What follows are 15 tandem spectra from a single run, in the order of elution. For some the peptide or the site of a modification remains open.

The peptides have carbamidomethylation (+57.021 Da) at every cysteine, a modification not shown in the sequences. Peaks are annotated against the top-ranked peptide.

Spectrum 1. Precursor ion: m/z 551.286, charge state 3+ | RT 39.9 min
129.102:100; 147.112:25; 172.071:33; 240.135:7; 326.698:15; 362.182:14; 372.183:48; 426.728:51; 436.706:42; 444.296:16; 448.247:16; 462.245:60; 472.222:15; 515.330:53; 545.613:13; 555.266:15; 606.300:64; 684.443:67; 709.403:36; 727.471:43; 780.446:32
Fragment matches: {"y(4)": 444.296, "y(5)": 515.330, "y(6)^2": 326.698, "y(7)": 709.403, "y(8)": 780.446, "b(5)": 606.300, "b(6)^2": 372.183, "b(7)^2": 436.706, "b(8)^2": 472.222, "prec-17^3": 545.613}
Putative IDs:
* RNTAYHEAGHAIVGR, probability 99%

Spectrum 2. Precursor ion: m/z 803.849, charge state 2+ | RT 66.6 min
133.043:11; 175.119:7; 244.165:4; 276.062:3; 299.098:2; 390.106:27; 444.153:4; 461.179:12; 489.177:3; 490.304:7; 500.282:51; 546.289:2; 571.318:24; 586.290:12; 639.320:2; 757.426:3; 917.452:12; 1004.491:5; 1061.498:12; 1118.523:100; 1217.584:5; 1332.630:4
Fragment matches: {"y(1)": 175.119, "y(4)": 500.282, "y(5)": 571.318, "y(7)": 757.426, "y(8)": 917.452, "y(9)": 1004.491, "y(10)": 1061.498, "y(11)": 1118.523, "y(12)": 1217.584, "y(13)": 1332.630, "b(4)": 390.106, "b(5)": 489.177, "a(5)": 461.179, "immonium C(cam)": 133.043}
Putative IDs:
* GGCDVGGSCSVAPVER, probability 99%

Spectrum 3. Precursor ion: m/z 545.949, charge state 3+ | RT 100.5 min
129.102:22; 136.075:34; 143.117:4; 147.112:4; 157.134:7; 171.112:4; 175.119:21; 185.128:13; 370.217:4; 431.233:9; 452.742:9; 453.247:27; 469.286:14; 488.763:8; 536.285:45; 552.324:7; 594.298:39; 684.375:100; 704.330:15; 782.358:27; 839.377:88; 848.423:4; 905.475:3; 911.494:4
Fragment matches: {"y(1)": 175.119, "y(3)": 431.233, "y(4)": 594.298, "y(6)": 782.358, "y(7)": 839.377, "b(3)": 370.217, "b(4)": 469.286, "b(6)": 684.375, "b(9)": 911.494, "b(5)-18": 552.324, "IG-28 internal": 143.117, "IG internal": 171.112, "immonium Y": 136.075}
Putative IDs:
* RNVVTNIGGMYQQR, probability 99%

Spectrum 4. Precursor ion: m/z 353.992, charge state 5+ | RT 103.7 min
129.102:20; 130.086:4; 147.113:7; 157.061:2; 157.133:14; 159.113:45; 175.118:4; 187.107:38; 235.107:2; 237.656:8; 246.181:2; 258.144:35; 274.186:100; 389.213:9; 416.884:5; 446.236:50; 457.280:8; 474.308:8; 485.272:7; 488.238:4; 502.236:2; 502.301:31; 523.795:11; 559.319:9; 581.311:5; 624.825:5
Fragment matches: {"y(1)": 147.113, "y(2)": 246.181, "y(9)^2": 523.795, "y(10)^2": 581.311, "y(11)^2": 624.825, "y(11)^3": 416.884, "b(2)": 187.107, "b(3)": 258.144, "y(1)-18": 129.102, "y(1)-17": 130.086, "a(2)": 159.113}
Putative IDs:
* SVAIFSDADRHALHVK, probability 90%
Probable second peptide in the scan: KYPIIGDVR, 3+, precursor 354.21. Ions: y(1) 175.118, y(2) 274.186, y(3) 389.213, y(4) 446.236, b(4) 502.301, y(5) 559.319

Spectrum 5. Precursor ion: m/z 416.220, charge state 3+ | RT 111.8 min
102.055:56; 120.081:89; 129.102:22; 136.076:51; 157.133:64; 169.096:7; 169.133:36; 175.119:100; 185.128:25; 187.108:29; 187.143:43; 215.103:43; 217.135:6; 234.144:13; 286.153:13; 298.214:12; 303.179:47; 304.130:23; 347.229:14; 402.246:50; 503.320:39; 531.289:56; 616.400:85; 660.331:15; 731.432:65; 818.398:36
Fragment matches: {"y(1)": 175.119, "y(2)": 303.179, "y(3)": 402.246, "y(4)": 531.289, "y(5)": 660.331, "y(7)": 818.398, "b(2)": 185.128, "b(3)": 298.214, "y(2)-17": 286.153, "a(2)": 157.133, "immonium E": 102.055}
Putative IDs:
* ALLMSAEEVQR, probability 99%
Probable second peptide in the scan: VDLGVLSK, 2+, precursor 415.75. Ions: b(2) 215.103, y(2) 234.144, y(3) 347.229, y(5) 503.320, y(6) 616.400, y(7) 731.432

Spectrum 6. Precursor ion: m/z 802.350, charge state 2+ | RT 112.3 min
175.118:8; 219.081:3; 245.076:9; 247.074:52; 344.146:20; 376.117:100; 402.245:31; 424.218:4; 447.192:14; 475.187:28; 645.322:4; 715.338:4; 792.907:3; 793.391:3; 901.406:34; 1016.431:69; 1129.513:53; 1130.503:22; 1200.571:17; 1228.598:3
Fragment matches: {"y(3)": 424.218, "y(5)": 715.338, "y(7)": 901.406, "y(8)": 1016.431, "y(9)": 1129.513, "b(2)": 247.074, "b(3)": 376.117, "b(4)": 475.187, "a(2)": 219.081, "a(4)": 447.192, "DE internal": 245.076, "DEV internal": 344.146}
Putative IDs:
* MDEVIDGEYQNYK, probability 99%

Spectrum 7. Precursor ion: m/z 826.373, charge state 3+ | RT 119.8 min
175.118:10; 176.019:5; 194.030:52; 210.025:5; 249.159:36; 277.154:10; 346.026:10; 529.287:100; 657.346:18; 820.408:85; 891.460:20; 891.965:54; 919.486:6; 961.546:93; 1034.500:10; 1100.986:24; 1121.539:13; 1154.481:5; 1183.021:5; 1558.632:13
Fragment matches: {"y(1)": 175.118, "y(4)": 529.287, "y(5)": 657.346, "y(6)": 820.408, "y(7)": 919.486, "y(8)": 1034.500, "y(9)": 1121.539, "y(18)^2": 1100.986, "b(2)": 277.154, "b(9)": 1154.481, "b(13)": 1558.632, "a(2)": 249.159}
Putative IDs:
* IYCDERTTDTTSDVYQPAWR, probability 90%

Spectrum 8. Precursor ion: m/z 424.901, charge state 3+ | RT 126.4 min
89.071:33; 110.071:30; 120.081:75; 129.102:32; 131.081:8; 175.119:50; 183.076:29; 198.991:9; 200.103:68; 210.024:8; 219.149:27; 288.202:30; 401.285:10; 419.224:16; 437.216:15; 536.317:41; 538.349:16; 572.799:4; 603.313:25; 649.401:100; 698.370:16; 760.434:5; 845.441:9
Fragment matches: {"y(1)": 175.119, "y(2)": 288.202, "y(3)": 401.285, "y(4)": 538.349, "y(5)": 698.370, "y(6)": 845.441, "y(9)^2": 572.799, "prec-17^3": 419.224, "immonium H": 110.071, "immonium F": 120.081}
Putative IDs:
* KADLFCHLLR, probability 99%

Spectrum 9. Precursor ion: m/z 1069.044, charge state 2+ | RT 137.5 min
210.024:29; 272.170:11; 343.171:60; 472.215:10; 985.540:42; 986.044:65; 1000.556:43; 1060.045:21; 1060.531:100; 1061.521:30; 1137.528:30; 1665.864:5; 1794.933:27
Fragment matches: {"y(2)": 272.170, "y(9)": 1000.556, "y(16)": 1665.864, "y(17)": 1794.933, "b(3)": 343.171, "b(4)": 472.215, "b(11)": 1137.528, "prec-18^2": 1060.045, "prec-17^2": 1060.531}
Putative IDs:
* RADEAHSIGAEPLAGYLNPR, probability 60%

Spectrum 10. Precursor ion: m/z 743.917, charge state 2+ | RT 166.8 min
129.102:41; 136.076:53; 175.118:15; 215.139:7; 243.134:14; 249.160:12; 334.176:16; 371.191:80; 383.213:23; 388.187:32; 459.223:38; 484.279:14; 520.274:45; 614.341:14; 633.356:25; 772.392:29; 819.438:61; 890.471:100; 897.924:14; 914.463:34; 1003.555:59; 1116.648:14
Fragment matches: {"y(1)": 175.118, "y(3)": 383.213, "y(4)": 520.274, "y(5)": 633.356, "y(6)": 819.438, "y(7)": 890.471, "y(8)": 1003.555, "y(9)": 1116.648, "b(2)": 243.134, "b(3)": 371.191, "b(4)": 484.279, "y(10)-17^2": 614.341, "a(2)": 215.139}
Putative IDs:
* IEQLLAWLHHAR, probability 99%

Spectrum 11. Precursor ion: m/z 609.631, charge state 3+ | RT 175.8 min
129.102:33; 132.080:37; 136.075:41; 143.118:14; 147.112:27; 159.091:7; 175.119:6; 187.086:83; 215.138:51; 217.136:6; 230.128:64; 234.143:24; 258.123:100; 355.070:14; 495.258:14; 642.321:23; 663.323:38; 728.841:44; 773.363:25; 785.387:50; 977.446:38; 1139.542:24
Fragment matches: {"y(1)": 147.112, "y(10)": 1139.542, "y(12)^2": 663.323, "y(13)^2": 728.841, "y(14)^2": 785.387, "b(2)": 258.123, "y(1)-18": 129.102, "a(2)": 230.128, "immonium W": 159.091}
Putative IDs:
* AWLMSVGMDKDAEFVK, probability 90%

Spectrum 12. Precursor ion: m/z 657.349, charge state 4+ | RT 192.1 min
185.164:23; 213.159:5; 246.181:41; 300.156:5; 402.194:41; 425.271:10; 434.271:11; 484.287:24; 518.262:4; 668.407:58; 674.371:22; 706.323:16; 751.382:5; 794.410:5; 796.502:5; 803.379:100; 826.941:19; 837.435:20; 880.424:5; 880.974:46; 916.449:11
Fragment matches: {"y(2)": 246.181, "y(6)": 674.371, "y(7)": 837.435, "y(13)^2": 751.382, "y(15)^2": 880.424, "b(4)": 484.287, "b(6)": 668.407, "b(7)": 796.502, "b(8)^2": 434.271, "b(15)^2": 826.941, "b(21)^3": 794.410, "b(8)-18^2": 425.271, "DLA internal": 300.156}
Putative IDs:
* VRLDLAKAEEILDADHYGLEEVK, probability 90%

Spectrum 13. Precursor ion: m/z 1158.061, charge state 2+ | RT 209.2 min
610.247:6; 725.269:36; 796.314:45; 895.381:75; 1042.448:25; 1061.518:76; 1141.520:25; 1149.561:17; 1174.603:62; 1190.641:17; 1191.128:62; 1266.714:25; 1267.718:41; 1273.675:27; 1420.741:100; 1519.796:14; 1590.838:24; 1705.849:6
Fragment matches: {"y(10)": 1061.518, "y(11)": 1174.603, "y(12)": 1273.675, "y(13)": 1420.741, "y(14)": 1519.796, "y(15)": 1590.838, "y(16)": 1705.849, "b(5)": 610.247, "b(6)": 725.269, "b(7)": 796.314, "b(8)": 895.381, "b(9)": 1042.448, "b(10)": 1141.520, "prec-17^2": 1149.561}
Putative IDs:
* DIEDHDAVFVLGEDLTQTAAR, probability 90%

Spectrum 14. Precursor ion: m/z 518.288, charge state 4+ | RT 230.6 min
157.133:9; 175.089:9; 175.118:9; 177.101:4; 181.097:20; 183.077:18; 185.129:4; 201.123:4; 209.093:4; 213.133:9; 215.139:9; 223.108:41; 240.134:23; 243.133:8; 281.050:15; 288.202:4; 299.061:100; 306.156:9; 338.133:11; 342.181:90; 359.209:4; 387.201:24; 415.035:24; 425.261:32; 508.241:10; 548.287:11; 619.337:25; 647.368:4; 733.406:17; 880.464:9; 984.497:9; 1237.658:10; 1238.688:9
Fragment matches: {"y(1)": 175.118, "y(2)": 306.156, "y(4)": 548.287, "y(6)": 733.406, "y(7)": 880.464, "y(10)": 1237.658, "y(10)^2": 619.337, "a(2)": 175.089}
Putative IDs:
* MALELFKPFIFGKLEMR, probability 90%

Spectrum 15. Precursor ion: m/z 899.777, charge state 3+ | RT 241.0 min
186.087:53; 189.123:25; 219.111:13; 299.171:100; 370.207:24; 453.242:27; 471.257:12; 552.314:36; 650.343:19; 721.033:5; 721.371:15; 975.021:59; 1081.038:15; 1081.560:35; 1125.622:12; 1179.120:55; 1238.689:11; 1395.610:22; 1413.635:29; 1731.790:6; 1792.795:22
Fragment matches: {"y(2)": 189.123, "y(12)": 1413.635, "b(2)": 186.087, "b(3)": 299.171, "b(4)": 370.207, "b(5)": 471.257, "y(12)-18": 1395.610, "b(5)-18": 453.242, "b(6)-18": 552.314, "FA internal": 219.111}
Putative IDs:
* NAIATVGGPSVFGIADNFERSEEFAV, probability 60%

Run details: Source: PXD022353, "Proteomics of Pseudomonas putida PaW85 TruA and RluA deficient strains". The biological source of the sample is Pseudomonas putida KT2440. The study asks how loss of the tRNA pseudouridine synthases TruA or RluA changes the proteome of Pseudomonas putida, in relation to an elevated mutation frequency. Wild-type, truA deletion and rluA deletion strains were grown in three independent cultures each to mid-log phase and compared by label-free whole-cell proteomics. Sample conditions: strain: PaW85 (KT2440 isogenic); material: whole cells; genotype: truA deletion; medium: M9 glucose + casamino acids; time: mid-log phase. Enzymatic digestion was performed using trypsin. The measurements were made on LTQ Orbitrap XL.